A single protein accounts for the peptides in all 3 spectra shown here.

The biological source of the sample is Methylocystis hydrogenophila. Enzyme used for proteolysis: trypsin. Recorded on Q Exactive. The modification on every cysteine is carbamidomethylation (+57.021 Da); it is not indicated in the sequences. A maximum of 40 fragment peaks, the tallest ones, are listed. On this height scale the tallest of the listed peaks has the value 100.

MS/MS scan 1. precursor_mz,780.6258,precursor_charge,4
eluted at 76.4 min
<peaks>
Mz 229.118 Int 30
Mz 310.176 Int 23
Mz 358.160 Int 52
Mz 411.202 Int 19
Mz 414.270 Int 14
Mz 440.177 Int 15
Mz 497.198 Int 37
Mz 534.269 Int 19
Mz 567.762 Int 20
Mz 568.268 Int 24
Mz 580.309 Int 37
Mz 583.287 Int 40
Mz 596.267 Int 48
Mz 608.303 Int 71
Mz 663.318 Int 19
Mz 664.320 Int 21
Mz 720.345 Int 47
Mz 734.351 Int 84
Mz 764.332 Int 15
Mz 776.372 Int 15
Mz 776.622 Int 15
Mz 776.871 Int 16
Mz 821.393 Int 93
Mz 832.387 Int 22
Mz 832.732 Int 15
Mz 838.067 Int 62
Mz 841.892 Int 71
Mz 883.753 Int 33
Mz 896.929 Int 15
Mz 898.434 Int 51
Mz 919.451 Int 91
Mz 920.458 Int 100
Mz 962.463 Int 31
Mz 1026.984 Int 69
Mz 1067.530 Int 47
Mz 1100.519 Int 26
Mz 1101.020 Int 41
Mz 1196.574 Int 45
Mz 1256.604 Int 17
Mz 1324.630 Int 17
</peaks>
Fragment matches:
229.118 → b2
310.176 → y2
358.160 → b3
411.202 → y6^2
534.269 → y8^2
580.309 → a5
583.287 → y4
608.303 → b5
664.320 → b11^2
720.345 → y5
734.351 → y17^3
776.372 → prec-NH3^4
776.622 → prec-NH3^4 13C
776.871 → prec-NH3^4 13C2
821.393 → y6
838.067 → y20^3
841.892 → b14^2
883.753 → y21^3
896.929 → y14^2
898.434 → b15^2
919.451 → b8
920.458 → y7
962.463 → b16^2
1026.984 → b17^2
1067.530 → y8
1100.519 → b18^2
1101.020 → y17^2
1196.574 → y9
1256.604 → y20^2
1324.630 → y10
Top candidate: LDEIHPVDHRDPEEIQEFVTHSWYK, 99%

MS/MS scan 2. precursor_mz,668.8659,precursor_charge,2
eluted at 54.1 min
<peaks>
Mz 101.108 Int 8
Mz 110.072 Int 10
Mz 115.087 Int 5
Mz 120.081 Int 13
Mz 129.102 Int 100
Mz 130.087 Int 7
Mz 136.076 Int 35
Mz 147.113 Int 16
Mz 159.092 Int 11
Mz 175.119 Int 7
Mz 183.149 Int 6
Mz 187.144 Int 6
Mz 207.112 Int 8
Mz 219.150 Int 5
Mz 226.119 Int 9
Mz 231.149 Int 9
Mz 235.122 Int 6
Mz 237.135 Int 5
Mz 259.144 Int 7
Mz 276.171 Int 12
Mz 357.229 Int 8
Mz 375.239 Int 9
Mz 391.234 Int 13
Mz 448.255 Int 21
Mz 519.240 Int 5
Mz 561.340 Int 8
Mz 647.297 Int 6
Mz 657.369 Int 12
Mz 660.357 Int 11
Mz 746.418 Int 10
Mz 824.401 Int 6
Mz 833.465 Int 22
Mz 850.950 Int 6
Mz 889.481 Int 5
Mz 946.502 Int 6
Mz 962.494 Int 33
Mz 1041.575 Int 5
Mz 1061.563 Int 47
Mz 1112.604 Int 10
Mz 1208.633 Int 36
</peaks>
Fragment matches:
101.108 → a1
120.081 → imm(F)
129.102 → y1-H2O
130.087 → y1-NH3
147.113 → y1
259.144 → b2-NH3
276.171 → b2
357.229 → b3-H2O
375.239 → b3
391.234 → y3
448.255 → y4
561.340 → y5
660.357 → prec-NH3^2
746.418 → y7
889.481 → b8
946.502 → b9
962.494 → y9
1061.563 → y10
1208.633 → y11
Top candidate: KFVESGQLGPFK, 99%

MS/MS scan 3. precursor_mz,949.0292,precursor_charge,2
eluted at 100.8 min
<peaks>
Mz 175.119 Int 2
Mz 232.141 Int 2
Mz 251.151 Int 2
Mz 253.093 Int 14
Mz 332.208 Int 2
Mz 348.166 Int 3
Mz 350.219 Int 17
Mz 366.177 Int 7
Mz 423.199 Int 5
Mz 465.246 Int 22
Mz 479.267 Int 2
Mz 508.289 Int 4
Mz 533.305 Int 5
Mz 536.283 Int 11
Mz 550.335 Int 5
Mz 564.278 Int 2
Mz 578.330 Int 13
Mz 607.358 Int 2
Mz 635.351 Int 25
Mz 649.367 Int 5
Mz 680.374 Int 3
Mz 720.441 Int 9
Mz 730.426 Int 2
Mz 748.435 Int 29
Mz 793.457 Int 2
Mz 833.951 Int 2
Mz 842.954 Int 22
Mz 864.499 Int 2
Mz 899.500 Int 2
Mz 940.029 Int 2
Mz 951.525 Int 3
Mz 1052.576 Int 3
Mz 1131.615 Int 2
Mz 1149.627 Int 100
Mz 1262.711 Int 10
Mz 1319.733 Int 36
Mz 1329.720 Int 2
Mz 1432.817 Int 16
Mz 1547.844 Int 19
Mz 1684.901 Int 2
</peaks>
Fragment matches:
175.119 → y1
232.141 → y2
251.151 → int. LH
253.093 → int. HD
332.208 → b3-H2O
350.219 → b3
366.177 → int. LHD
423.199 → int. HDLG
465.246 → b4
533.305 → y5
550.335 → a5
578.330 → b5
607.358 → a6
635.351 → b6
680.374 → y6
720.441 → a7
730.426 → b7-H2O
748.435 → b7
793.457 → y7
833.951 → y16-H2O^2
842.954 → y16^2
864.499 → y8
899.500 → y17^2
940.029 → prec-H2O^2
951.525 → y9
1052.576 → y10
1131.615 → y11-H2O
1149.627 → y11
1262.711 → y12
1319.733 → y13
1432.817 → y14
1547.844 → y15
1684.901 → y16
Top candidate: VLHDLGLPTSALFSTLGR, 99%

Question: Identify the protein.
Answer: Uptake hydrogenase large subunit (EHO51_17480, A0A3G8MAN2, Methylocystis rosea).

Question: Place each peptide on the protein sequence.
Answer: KFVESGQLGPFK (198-209), LDEIHPVDHRDPEEIQEFVTHSWYK (356-380), VLHDLGLPTSALFSTLGR (460-477).

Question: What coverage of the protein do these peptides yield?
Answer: Residues covered: 55; residues in the protein: 623; coverage: 9%.